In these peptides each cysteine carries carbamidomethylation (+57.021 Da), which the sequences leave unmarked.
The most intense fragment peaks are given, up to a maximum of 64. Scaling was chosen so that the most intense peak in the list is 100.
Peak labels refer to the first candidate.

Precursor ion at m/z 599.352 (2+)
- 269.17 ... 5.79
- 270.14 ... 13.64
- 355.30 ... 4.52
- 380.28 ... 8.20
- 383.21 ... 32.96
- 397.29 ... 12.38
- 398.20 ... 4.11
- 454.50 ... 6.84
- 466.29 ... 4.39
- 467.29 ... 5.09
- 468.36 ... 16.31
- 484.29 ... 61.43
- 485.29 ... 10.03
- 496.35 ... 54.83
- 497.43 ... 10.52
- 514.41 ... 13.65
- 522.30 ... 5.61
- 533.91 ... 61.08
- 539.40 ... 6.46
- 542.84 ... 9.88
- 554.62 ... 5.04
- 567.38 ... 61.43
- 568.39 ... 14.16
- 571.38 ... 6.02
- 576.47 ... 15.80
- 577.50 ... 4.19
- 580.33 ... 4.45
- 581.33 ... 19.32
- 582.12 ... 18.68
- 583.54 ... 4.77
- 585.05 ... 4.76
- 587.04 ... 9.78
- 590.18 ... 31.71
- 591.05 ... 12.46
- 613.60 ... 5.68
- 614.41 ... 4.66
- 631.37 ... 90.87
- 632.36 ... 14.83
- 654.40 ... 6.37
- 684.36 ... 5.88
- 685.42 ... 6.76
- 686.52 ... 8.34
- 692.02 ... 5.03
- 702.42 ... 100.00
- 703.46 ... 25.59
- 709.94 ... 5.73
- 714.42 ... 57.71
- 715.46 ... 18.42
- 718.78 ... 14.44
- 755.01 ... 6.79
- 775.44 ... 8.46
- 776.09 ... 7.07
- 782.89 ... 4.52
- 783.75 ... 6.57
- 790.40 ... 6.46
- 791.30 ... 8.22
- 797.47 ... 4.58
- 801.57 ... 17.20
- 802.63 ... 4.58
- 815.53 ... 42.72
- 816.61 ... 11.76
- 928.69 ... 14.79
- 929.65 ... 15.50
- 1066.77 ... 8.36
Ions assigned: 269.17 (y2) | 397.29 (y3) | 484.29 (y4) | 631.37 (y5) | 702.42 (y6) | 815.53 (y7) | 928.69 (y8) | 514.41 (y9²⁺) | 270.14 (b3) | 383.21 (b4) | 496.35 (b5) | 567.38 (b6) | 714.42 (b7) | 801.57 (b8) | 929.65 (b9) | 1066.77 (b10) | 533.91 (b10²⁺) | 380.28 (y3-NH3) | 466.29 (y4-H2O) | 467.29 (y4-NH3) | 684.36 (y6-H2O) | 685.42 (y6-NH3) | 797.47 (y7-H2O) | 355.30 (a4) | 468.36 (a5) | 539.40 (a6) | 686.52 (a7) | 590.18 (prec-H2O²⁺) | 398.20 (y3 iso1) | 485.29 (y4 iso1) | 497.43 (b5 iso1) | 568.39 (b6 iso1) | 632.36 (y5 iso1) | 703.46 (y6 iso1) | 715.46 (b7 iso1) | 802.63 (b8 iso1) | 816.61 (y7 iso1)
Candidate peptides: {"GLVLIAFSQHL": "firm"}
Elemental formula: C57H92N14O14 | Monoisotopic mass: 1196.6917 Da | Intensity explained: 80% | Bond coverage: 9 of 10 | Termini: one end was not made by the enzyme | Residues whose order the peaks leave open: G1-L2

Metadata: Sample: Sus scrofa domesticus. Conditions of this sample: material: decellularized breast fatty tissue extracellular matrix. The digesting enzyme was trypsin. Data acquired on LTQ Orbitrap Elite. Expect fragment mass errors of up to 0.5 m/z.